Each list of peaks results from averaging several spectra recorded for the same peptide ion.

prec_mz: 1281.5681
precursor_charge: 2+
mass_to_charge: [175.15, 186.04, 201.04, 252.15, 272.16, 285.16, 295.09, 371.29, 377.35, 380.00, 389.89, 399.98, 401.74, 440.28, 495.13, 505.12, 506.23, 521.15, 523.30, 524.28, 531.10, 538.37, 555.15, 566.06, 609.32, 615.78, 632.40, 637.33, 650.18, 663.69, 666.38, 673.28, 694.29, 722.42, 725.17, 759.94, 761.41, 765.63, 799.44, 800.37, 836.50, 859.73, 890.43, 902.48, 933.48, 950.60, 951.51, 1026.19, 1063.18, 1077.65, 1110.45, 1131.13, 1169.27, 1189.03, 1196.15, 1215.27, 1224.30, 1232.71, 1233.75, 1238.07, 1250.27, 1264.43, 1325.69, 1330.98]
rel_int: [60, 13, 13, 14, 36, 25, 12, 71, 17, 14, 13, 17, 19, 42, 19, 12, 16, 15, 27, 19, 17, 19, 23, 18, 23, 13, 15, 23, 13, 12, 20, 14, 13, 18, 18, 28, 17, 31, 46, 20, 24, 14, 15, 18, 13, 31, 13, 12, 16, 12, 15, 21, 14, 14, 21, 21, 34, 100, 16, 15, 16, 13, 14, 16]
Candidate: NAVTHNGAANPSVESTDMIDS(ph)PVR
ID confidence: 0.99
Molecular formula: C101H165N32O42PS; Share of listed intensity explained: 45%; Residues whose order the peaks leave open: N1-A2, T4-H5, P11-D20, P22-V23
Interpreted peaks:
- y1, 175.15
- y3, 371.29
- y4, 538.37
- y22++, 1189.03
- b2, 186.04
- b3, 285.16
- b5, 523.30
- b6, 637.33
- b7, 694.29
- b9, 836.50
- b10, 950.60
- y4-H3PO4, 440.28
- y7-H3PO4, 799.44
- b5-NH3, 506.23
- b10-NH3, 933.48
- a6, 609.32
- a7, 666.38
- prec-H3PO4++, 1232.71
- y7-H3PO4 13C, 800.37
- b10 13C, 951.51

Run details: Organism of origin: Zea mays. Fragmentation method: HCD. The fragment scans are low resolution (about ±0.5 m/z).